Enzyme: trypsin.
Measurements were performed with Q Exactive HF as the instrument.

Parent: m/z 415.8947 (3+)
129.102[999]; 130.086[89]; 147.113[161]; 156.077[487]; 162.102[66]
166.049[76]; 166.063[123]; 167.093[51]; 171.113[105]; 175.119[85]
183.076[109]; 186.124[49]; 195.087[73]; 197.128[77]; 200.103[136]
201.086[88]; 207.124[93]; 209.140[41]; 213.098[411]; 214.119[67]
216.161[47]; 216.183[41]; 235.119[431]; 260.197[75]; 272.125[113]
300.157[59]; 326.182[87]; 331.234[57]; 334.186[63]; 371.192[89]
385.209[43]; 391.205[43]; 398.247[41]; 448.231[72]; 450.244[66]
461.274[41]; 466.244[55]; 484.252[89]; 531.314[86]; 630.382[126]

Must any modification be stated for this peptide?
No modification to report.

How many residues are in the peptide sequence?
12 residues.

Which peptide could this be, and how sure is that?
#1 SKPHVNVGTIGH, 99%

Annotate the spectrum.
156.077 y1
195.087 y2-H2O
213.098 y2
214.119 y4++
326.182 y3
334.186 int PHV
448.231 int PHVN
450.244 b4
466.244 y5-H2O
484.252 y5

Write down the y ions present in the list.
y1, y2, y3, y4 and y5.

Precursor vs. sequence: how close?
Since the calculated m/z is 415.8948, the error works out to -0.2 ppm.

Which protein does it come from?
Elongation factor Tu (tufB, B4F1I0, Proteus mirabilis), residues 9 to 20.